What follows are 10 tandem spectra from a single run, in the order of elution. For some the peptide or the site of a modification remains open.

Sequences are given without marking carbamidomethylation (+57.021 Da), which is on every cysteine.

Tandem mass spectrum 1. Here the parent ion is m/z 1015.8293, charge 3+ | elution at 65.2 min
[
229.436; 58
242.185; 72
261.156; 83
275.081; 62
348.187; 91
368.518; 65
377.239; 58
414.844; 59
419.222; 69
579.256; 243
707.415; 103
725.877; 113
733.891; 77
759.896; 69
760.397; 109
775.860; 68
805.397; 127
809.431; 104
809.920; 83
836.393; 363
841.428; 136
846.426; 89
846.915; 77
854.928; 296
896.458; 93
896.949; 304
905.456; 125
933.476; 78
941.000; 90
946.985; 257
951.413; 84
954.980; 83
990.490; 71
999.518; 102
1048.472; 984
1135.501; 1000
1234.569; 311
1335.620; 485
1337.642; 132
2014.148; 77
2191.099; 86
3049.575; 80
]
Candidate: LKTNHIGHTGYLNCVTVSPDGSLCASGGK with an M+2 precursor (prob. 90%)
Mods: only the fixed ones | Intensity explained: 71% | Bonds covered: 13 of 28 | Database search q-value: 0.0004
Fragment ions: 242.19 b2+ | 261.16 y3+ | 275.08 NC internal | 348.19 y4+ | 419.22 y5+ | 579.26 y6+ | 707.42 b6+ | 805.40 b14++ | 836.39 y9+ | 846.43 b15-NH3++ | 854.93 b15++ | 896.46 b16-H2O++ | 896.95 b16-NH3++ | 905.46 b16++ | 951.41 y10+ | 954.98 b17++ | 1048.47 y11+ | 1135.50 y12+ | 1234.57 y13+ | 1335.62 y14+

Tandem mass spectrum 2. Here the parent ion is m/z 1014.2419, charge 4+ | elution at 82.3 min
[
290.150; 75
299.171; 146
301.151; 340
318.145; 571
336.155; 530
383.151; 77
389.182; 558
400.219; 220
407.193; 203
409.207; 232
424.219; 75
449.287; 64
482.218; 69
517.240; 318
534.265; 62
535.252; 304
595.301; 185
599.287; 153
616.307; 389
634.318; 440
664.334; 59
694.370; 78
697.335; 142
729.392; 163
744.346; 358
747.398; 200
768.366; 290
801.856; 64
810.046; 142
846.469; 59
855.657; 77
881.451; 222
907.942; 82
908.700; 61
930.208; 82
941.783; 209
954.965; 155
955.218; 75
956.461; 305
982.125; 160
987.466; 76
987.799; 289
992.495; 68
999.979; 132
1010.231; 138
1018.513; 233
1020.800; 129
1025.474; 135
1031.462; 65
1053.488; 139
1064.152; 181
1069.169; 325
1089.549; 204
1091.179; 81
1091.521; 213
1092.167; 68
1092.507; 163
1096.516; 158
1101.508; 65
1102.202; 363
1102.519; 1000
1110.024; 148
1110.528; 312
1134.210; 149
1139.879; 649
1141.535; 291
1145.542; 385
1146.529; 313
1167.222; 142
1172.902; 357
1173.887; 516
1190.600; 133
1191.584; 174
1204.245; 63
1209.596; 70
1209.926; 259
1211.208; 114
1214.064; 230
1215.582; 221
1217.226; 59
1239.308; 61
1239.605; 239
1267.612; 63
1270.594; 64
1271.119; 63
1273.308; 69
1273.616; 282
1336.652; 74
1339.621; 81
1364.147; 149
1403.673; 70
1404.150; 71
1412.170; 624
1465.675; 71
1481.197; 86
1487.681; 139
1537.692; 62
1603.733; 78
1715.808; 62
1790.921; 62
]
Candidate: SFTAQVIVMNHPGEIHAGYSPVLDCHTAHIACKFDK with an M+3 precursor (prob. 65%) / SFTAQVIVMN[Deamidated]HPGEIHAGYSPVLDCHTAHIACKFDK with an M+2 precursor (prob. 30%)
Fragment ions under the best match: 299.17 AQV internal | 301.15 TAQ internal | 318.15 b3-H2O+ | 336.16 b3+ | 383.15 MNH internal | 389.18 b4-H2O+ | 400.22 TAQV internal | 407.19 b4+ | 409.21 y3+ | 482.22 VMNH internal | 517.24 b5-H2O+ | 534.27 PGEIH internal | 535.25 b5+ | 616.31 b6-H2O+ | 634.32 b6+ | 664.33 y11++ | 697.34 y5+ | 729.39 b7-H2O+ | 744.35 y12++ | 747.40 b7+ | 768.37 y6+ | 801.86 y13++ | 846.47 b8+ | 881.45 y7+ | 907.94 y15++ | 941.78 y25+++ | 954.97 y34++++ | 955.22 y34++++ iso1 | 956.46 y16++ | 987.47 y26+++ | 987.80 y26+++ iso1 | 999.98 y17++ | 1018.51 y8+ | 1025.47 y27+++ | 1069.17 y28+++ | 1089.55 y9+ | 1101.51 y19-NH3++ | 1102.20 y29+++ | 1110.02 y19++ | 1110.53 b21-NH3++ | 1139.88 y30+++ | 1145.54 y20++ | 1172.90 y31+++ | 1190.60 y10+ | 1214.06 y21++ | 1215.58 y32+++ | 1270.59 y22++ | 1273.62 b24-H2O++ | 1403.67 y25-NH3++ | 1412.17 y25++ | 1487.68 y12+ | 1537.69 y27++ | 1715.81 y14+

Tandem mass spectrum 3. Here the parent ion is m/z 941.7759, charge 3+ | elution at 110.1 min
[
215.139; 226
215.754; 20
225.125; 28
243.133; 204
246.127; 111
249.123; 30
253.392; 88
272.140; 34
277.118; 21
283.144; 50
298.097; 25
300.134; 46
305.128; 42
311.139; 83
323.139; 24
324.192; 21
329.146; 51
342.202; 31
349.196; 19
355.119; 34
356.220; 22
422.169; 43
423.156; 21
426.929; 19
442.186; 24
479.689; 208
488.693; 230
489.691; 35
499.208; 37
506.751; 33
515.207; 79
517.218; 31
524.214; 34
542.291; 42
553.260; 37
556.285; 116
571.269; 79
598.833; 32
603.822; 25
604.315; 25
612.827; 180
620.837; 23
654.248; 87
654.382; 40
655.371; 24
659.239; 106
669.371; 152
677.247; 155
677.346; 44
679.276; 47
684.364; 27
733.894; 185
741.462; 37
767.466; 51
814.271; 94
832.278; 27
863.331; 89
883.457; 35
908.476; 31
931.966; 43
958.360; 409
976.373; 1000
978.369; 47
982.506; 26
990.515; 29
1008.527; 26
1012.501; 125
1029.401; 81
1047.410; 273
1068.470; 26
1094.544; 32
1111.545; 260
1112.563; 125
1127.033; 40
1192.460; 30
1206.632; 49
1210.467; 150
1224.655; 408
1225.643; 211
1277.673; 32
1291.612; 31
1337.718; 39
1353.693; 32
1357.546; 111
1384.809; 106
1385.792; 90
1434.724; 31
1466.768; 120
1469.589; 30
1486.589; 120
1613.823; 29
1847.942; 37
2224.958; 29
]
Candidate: unknown

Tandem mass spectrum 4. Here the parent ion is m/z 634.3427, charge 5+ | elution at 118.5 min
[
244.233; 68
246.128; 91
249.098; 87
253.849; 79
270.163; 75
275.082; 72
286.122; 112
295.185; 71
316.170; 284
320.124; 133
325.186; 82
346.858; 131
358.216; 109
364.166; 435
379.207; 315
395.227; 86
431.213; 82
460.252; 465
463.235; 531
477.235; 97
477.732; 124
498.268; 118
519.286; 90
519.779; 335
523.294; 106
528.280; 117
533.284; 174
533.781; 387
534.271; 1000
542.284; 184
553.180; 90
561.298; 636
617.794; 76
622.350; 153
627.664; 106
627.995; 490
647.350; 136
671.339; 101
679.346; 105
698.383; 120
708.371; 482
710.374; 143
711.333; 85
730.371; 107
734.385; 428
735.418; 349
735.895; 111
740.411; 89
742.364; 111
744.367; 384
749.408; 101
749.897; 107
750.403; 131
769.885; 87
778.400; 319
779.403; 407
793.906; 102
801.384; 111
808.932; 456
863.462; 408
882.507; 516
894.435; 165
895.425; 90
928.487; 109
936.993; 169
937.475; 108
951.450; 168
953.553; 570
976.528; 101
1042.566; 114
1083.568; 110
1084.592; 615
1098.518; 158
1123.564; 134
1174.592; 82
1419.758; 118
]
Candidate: QHIHDKNPIPLFGICLGHQLLSLAVGCK with an M+2 precursor (prob. 90%)
Mods: only the fixed ones | Intensity explained: 35% | Bonds covered: 12 of 27 | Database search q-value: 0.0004
Fragment ions: 249.10 b2-NH3+ | 325.19 NPI internal | 364.17 y3+ | 379.21 b3+ | 463.24 y4+ | 477.24 b8-NH3++ | 477.73 b8-NH3++ iso1 | 533.28 b9-H2O++ | 533.78 b9-NH3++ | 534.27 y5+ | 542.28 b9++ | 647.35 y6+ | 698.38 y13++ | 734.39 y7+ | 740.41 b13-H2O++ | 742.36 b6-NH3+ | 749.41 b13++ | 769.89 y14-NH3++ | 778.40 y14++ | 863.46 y16++ | 928.49 y17-NH3++ | 936.99 y17++ | 1083.57 b9+

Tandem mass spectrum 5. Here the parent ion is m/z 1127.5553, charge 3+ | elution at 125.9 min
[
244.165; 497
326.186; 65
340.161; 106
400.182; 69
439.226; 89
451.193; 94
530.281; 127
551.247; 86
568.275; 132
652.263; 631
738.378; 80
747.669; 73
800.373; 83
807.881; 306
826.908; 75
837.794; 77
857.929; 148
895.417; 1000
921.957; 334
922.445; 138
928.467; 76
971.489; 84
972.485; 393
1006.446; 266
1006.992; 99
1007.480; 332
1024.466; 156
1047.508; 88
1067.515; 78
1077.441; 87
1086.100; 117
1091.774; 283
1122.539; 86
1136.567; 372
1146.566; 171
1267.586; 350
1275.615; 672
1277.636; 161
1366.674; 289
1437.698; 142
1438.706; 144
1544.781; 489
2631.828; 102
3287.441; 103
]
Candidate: YCVRPNSGIVEPNGAVEVAVMLQPFEYDPK with an M+2 precursor (prob. 80%) / YCVRPNSGIVEPN[Deamidated]GAVEVAVMLQPFEYDPK with an M+1 precursor (prob. 10%)
Fragment ions under the best match: 244.17 y2+ | 340.16 PNGA internal | 439.23 PNGAV internal | 568.28 PNGAVE internal | 652.26 PFEYD internal | 807.88 b15++ | 895.42 y7+ | 921.96 b17++ | 971.49 b18++ | 1006.45 y8-NH3+ | 1006.99 b19++ | 1047.51 b9+ | 1136.57 y9+ | 1146.57 b10+ | 1267.59 y10+ | 1275.62 b11+ | 1366.67 y11+ | 1437.70 y12+ | 1438.71 y12+ iso1

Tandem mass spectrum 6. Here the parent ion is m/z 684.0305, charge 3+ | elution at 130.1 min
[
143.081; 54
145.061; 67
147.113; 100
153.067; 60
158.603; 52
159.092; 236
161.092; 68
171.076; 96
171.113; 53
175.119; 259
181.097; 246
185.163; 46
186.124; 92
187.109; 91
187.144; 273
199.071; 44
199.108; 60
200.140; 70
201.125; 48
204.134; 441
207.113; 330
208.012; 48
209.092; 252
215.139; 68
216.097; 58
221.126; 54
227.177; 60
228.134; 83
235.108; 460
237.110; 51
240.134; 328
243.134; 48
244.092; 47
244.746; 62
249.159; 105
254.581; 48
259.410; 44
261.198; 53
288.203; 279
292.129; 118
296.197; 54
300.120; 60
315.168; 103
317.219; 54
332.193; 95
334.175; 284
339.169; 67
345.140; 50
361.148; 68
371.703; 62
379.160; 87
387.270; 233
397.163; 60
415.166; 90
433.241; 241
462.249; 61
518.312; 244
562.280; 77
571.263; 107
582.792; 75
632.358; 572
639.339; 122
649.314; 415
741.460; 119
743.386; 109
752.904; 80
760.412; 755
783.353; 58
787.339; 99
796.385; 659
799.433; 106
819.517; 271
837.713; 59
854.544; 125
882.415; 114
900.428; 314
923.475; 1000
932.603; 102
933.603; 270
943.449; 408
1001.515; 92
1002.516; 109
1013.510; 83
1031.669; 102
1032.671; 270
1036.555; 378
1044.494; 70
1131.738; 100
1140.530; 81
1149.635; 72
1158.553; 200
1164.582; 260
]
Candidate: VDVEQSELLLYQNMVLR with an M+1 precursor (prob. 99%)
Mods: none | Intensity explained: 33% | Bonds covered: 11 of 16 | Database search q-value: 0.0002
Fragment ions: 175.12 y1+ | 187.11 a2+ | 288.20 y2+ | 345.14 EQS internal | 387.27 y3+ | 462.25 y7++ | 518.31 y4+ | 571.26 b5+ | 632.36 y5+ | 743.39 y6-NH3+ | 760.41 y6+ | 787.34 b7+ | 882.42 b8-H2O+ | 900.43 b8+ | 923.48 y7+ | 1013.51 b9+ | 1036.56 y8+ | 1149.64 y9+

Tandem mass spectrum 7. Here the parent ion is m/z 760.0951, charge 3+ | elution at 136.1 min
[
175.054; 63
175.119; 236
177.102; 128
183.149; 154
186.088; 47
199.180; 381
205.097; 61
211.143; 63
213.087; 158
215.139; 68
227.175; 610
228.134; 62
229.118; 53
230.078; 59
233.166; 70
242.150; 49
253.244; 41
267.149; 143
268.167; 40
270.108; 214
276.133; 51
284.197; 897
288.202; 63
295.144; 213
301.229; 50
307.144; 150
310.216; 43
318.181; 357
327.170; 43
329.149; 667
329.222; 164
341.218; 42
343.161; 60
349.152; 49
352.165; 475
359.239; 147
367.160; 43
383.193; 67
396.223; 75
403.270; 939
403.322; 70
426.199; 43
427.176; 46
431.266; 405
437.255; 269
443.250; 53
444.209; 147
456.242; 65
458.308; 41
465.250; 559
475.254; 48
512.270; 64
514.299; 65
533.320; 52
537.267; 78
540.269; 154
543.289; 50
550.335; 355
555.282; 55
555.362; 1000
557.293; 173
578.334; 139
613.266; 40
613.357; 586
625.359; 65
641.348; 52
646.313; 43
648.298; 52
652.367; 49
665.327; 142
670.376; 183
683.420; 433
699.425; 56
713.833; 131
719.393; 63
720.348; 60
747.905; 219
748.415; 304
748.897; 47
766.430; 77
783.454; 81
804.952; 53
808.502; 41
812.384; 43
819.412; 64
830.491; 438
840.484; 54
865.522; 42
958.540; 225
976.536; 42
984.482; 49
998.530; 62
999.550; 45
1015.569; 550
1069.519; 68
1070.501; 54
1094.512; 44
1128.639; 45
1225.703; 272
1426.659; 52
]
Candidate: LNDTLLLGPDPLGQFQPVAIR with an M+1 precursor (prob. 99%)
Mods: none | Intensity explained: 43% | Bonds covered: 18 of 20 | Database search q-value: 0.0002
Fragment ions: 175.12 y1+ | 228.13 b2+ | 268.17 LGP internal | 270.11 GPD internal | 284.20 LLG internal | 288.20 y2+ | 343.16 b3+ | 359.24 y3+ | 367.16 GPDP internal | 383.19 LGPD internal | 396.22 PLGQ internal | 426.20 b4-H2O+ | 443.25 DTLL internal | 444.21 b4+ | 458.31 y4+ | 540.27 b5-NH3+ | 543.29 PLGQF internal | 555.36 y5+ | 557.29 b5+ | 613.36 y11++ | 652.37 b6-H2O+ | 670.38 b6+ | 683.42 y6+ | 719.39 y13++ | 747.91 y14++ | 766.43 b7-NH3+ | 783.45 b7+ | 830.49 y7+ | 840.48 b8+ | 958.54 y8+ | 998.53 y9-NH3+ | 1015.57 y9+ | 1128.64 y10+ | 1225.70 y11+

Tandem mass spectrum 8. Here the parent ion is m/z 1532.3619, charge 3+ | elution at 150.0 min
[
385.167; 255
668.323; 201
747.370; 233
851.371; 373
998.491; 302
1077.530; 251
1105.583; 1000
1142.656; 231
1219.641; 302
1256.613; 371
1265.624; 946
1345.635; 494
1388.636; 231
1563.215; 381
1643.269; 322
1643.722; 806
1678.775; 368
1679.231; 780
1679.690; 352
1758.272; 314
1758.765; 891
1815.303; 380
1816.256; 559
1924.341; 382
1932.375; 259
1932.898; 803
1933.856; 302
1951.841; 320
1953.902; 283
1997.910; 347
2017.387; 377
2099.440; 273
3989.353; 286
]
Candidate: LDGLYECILCACCSTSCPSYWWN[Deamidated]ADKYLGPAVLMQAYR with an M+2 precursor (prob. 60%)
Fragment ions: 668.32 y5+ | 851.37 b7+ | 1077.53 b9+ | 1105.58 y10+ | 1256.61 y21-H2O++ | 1265.62 y21++ | 1345.64 y22++ | 1563.22 y26++ | 1678.78 y28++ | 1679.69 b27-NH3++ | 1758.77 y29++ | 1815.30 y30++ | 1951.84 y32++

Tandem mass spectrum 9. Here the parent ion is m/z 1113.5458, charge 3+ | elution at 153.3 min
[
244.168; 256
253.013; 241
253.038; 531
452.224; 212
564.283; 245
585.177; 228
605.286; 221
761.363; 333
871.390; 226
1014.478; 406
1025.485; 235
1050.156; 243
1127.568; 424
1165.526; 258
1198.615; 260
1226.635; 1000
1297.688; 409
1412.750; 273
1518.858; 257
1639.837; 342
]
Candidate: ASLERDDVQIVAINDPFIDLDYM[Oxidation]VYMFK with an M+2 precursor (prob. 30%) / ASLERDDVQIVAINDPFIDLDYMVYM[Oxidation]FK with an M+2 precursor (prob. 25%)
Fragment ions under the best match: 244.17 a3+ | 564.28 b10++ | 1014.48 b9+ | 1127.57 b10+ | 1226.64 b11+ | 1297.69 b12+ | 1639.84 b15+

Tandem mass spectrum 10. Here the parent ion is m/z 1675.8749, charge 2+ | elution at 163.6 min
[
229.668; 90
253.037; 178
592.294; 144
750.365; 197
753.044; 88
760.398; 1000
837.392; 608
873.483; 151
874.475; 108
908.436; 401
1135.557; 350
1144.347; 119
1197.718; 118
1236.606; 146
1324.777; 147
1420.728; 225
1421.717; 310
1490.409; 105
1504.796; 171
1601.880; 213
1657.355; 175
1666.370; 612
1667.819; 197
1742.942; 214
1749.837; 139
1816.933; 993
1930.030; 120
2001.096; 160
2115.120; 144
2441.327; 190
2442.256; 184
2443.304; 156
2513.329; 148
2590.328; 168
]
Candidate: LLDRFDLPLLQFEAAWALTNIASGTSEQTK with an M+2 precursor (prob. 85%)
Mods: none | Intensity explained: 52% | Bonds covered: 11 of 29 | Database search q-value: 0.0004
Fragment ions: 592.29 y5+ | 750.37 y7+ | 760.40 b6+ | 837.39 y8+ | 873.48 b7+ | 908.44 y9+ | 1135.56 y11+ | 1236.61 y12+ | 1324.78 b11+ | 1420.73 y14+ | 1666.37 precursor-NH3++ | 1742.94 b15+ | 2441.33 b21+

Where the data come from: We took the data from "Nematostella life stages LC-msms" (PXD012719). The sample was sourced from Nematostella vectensis. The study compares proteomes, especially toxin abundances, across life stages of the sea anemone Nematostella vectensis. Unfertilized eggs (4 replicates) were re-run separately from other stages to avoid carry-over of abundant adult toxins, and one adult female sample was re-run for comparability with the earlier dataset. Digestion of the proteins employed trypsin. Mass spectrometer Q Exactive, fragmentation HCD.